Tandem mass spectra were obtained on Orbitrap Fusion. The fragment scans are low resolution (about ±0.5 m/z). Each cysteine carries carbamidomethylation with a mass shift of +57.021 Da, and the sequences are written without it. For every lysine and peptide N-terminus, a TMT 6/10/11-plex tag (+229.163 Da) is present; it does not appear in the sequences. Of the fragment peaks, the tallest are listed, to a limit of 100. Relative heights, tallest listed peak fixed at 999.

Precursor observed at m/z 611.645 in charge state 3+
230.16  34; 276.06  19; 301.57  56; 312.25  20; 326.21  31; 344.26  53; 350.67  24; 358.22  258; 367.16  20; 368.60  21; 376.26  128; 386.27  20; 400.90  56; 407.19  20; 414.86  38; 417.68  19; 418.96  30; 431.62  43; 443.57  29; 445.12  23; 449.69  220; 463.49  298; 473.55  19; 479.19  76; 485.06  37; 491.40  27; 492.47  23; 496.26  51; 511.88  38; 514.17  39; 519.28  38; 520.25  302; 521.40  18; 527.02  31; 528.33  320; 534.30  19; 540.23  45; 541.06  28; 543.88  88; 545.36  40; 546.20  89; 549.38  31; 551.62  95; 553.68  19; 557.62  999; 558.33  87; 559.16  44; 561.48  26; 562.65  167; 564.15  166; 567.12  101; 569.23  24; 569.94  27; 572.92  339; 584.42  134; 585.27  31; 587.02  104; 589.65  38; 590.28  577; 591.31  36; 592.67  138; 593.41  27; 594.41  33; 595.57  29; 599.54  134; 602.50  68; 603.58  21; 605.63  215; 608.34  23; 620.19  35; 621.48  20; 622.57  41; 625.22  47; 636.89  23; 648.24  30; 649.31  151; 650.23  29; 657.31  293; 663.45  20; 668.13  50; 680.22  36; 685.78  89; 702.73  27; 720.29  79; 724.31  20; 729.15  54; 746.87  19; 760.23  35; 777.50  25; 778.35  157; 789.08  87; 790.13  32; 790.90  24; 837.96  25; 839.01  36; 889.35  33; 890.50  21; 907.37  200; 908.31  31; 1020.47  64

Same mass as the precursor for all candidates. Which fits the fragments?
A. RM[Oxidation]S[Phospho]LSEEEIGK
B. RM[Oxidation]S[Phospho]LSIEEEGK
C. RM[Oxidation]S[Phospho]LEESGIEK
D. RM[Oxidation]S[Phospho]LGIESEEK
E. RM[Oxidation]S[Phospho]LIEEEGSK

It's E: RM[Oxidation]S[Phospho]LIEEEGSK. Counting the matched b and y ions gives 9 for A, 9 for B, 9 for C, 9 for D and 17 for E.

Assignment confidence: secure, 99%
Assigned peaks: y1 (376.26); y3 (520.25); y4 (649.31); y5 (778.35); y6 (907.37); y7 (1020.47); y8++ (567.12); b6++ (528.33); b7++ (592.67); b8++ (657.31); b9++ (685.78); y8-H2O++ (558.33); b3-H3PO4++ (301.57); b5-H3PO4++ (414.86); b6-H3PO4++ (479.19); b7-H3PO4++ (543.88); b8-H3PO4++ (608.34); b9-H3PO4++ (636.89); b10-H3PO4++ (680.22); precursor-H2O+++ (605.63); y3 isotope (521.40); y4 isotope (650.23); y6 isotope (908.31)